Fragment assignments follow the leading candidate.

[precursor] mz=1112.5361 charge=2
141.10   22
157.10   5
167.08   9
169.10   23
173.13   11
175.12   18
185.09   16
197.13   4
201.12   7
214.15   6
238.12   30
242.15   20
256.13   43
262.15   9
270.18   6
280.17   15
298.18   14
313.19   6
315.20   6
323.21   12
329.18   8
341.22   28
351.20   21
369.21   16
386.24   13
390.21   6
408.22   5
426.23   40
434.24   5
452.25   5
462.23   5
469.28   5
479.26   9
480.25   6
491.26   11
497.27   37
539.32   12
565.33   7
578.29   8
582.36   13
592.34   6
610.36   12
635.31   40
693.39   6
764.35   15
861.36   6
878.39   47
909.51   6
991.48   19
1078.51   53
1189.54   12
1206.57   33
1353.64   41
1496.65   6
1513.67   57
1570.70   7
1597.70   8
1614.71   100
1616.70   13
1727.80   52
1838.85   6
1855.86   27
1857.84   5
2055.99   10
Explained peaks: y14 (1614.71), y13 (1513.67), y10 (1078.51), y15 (1727.80), y8 (878.39), b3 (256.13), y12 (1353.64), internal PSIQ (426.23), y6 (635.31), b5 (497.27), y11 (1206.57), b3-H2O (238.12), a4 (341.22), y16 (1855.86), b2 (169.10), a2 (141.10), b4-H2O (351.20), internal IQ (242.15), y9 (991.48), y1 (175.12), internal PS (185.09), b4 (369.21), y7 (764.35), internal PSI-H2O (280.17), internal PSI (298.18), a6 (582.36), internal PSIQI (539.32), b6 (610.36), y11-NH3 (1189.54), internal SI-CO (173.13), y4 (491.26), y18 (2055.99), y2 (262.15), internal PS-H2O (167.08), b5-H2O (479.26), y5 (578.29), internal SIQ (329.18), internal SI (201.12), y8-NH3 (861.36), y3 (390.21), b6-H2O (592.34), internal IQ-CO (214.15), y13-NH3 (1496.65), b7-H2O (693.39), b5-NH3 (480.25), a5 (469.28), internal PS-CO (157.10)
Candidate sequences:
#1 APSIQITC[Carbamidomethyl]FQSINEGSTQSR: confident, 99%
Modifications: carbamidomethylation on C8 | Formula: C92H150N28O34S | Calculated monoisotopic mass: 2223.0590 Da | Error: -0.6 ppm | Matched intensity: 89% | Bonds covered: 18 of 19 | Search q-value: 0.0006 | Precursor neutral mass: 2223.058 Da | Order not shown by the fragments: A1-P2

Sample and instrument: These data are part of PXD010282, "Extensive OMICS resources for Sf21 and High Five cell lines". The study covers Spodoptera frugiperda and Trichoplusia ni. Sample details: strain: Sf21; material: cells; extract: tryptic peptides, high pH reversed-phase prefractionated; method: MaxQuant Andromeda peak list, HCD FTMS. Protein digestion was performed with trypsin. Charge deconvolution was applied to those fragments whose charge was readable.